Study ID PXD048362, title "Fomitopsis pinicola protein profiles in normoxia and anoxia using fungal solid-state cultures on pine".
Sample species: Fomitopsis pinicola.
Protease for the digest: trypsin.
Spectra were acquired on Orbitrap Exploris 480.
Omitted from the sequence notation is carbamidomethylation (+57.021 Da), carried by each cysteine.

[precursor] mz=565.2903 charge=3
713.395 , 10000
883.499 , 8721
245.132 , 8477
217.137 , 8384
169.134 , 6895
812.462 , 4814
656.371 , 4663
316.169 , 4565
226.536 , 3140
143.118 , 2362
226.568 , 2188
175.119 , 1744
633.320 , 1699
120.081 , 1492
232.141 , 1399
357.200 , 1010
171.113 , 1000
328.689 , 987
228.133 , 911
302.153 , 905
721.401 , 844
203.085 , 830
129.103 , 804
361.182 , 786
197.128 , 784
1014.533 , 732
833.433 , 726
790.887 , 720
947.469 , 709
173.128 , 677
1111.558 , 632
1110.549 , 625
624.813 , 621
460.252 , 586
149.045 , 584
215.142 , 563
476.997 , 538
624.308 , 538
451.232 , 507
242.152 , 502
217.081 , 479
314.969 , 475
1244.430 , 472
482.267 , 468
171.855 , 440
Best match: ISFVHYNTVTEVER (confidence 90%)
Error: +1.1 ppm; Backbone bonds with an ion: 7 of 13; Precursor neutral mass: 1692.849 Da
What each peak is: y1 at 175.119 | y5 at 633.320 | y7 at 833.433 | y8 at 947.469 | y9 at 1110.549 | y10²⁺ at 624.308 | y13²⁺ at 790.887 | a2 at 173.128 | Imm-F at 120.081 | y10²⁺ M+1 at 624.813 | y9 M+1 at 1111.558
Likely also present: LMAVGPVVEGR, charge 2, m/z 564.32; its peaks: y2 at 232.141 | b2 at 245.132 | b3 at 316.169 | y3 at 361.182 | y4 at 460.252 | y6 at 656.371 | y7 at 713.395 | y8 at 812.462 | y9 at 883.499 | y10 at 1014.533